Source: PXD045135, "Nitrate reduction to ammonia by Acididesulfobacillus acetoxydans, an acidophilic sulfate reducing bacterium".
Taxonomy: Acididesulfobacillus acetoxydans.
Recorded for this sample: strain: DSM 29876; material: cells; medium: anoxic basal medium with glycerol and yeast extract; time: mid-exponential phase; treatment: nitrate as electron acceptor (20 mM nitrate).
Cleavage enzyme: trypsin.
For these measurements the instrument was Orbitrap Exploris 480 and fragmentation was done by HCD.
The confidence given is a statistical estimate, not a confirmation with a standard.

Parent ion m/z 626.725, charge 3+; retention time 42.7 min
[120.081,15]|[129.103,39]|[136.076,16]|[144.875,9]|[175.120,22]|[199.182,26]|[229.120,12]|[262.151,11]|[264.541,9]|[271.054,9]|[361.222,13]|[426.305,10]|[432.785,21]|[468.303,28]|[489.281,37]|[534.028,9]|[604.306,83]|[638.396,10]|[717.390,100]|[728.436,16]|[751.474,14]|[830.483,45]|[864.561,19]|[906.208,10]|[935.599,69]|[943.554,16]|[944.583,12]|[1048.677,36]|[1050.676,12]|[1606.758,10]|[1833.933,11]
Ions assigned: y1 = 175.12; a2 = 199.18; internal ID = 229.12; y2 = 262.15; y3 = 361.22; b4 = 426.31; b8^2 = 432.79; b9^2 = 468.30; y4 = 489.28; y5 = 604.31; y6 = 717.39; b7 = 751.47; y7 = 830.48; b8 = 864.56; b9 = 935.60; y8 = 943.55; b10 = 1048.68
Likeliest peptide: ILAKPIDLALLLDQVSR [near certain]
Modifications: none
Calculated monoisotopic mass: 1877.1350 Da
Explained intensity: 75%
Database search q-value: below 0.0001
Protein: Stage 0 sporulation protein A homolog (DEACI_0843, A0A8S0W511)
Position in protein: 98-114
Observed mass: 1877.153 Da
Residues the ladder does not order: I1-K4, P5-D7